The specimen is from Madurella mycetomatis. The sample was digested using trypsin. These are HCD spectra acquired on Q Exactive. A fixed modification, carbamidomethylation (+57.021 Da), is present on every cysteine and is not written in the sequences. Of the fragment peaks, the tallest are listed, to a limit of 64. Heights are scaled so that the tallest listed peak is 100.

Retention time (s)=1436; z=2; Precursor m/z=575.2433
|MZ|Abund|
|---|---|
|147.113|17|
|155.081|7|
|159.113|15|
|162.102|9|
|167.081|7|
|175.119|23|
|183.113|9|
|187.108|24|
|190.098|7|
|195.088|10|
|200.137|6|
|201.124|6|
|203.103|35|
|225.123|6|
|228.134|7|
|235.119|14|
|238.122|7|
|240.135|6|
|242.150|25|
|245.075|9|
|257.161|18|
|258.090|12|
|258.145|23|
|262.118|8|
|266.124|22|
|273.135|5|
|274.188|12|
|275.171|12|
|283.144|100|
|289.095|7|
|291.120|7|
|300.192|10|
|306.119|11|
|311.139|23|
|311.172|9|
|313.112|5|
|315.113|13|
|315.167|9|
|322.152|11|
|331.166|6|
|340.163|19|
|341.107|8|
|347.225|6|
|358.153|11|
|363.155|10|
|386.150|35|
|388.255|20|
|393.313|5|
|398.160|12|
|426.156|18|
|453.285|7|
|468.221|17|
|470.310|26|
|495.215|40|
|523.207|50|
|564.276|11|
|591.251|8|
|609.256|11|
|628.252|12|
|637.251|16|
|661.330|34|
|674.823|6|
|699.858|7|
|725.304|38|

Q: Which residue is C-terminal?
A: Serine [S].

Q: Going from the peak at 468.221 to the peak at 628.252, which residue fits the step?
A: A difference of 160.031 is observed; it matches cysteine (C) with carbamidomethylation, residue mass 160.031.

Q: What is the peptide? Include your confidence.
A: YFNPCGAHPS - confident

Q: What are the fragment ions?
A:
a2+ 283.144
internal PCGAH 523.207
y7+ 725.304
y2+ 203.103
internal PCGA 386.150
b2+ 311.139
internal GAH 266.124
y3+ 340.163
internal CGAH 426.156
y5+ 468.221
internal PCG 315.113
y6+ 628.252
y3-H2O+ 322.152
y7++ 363.155
internal CGA 289.095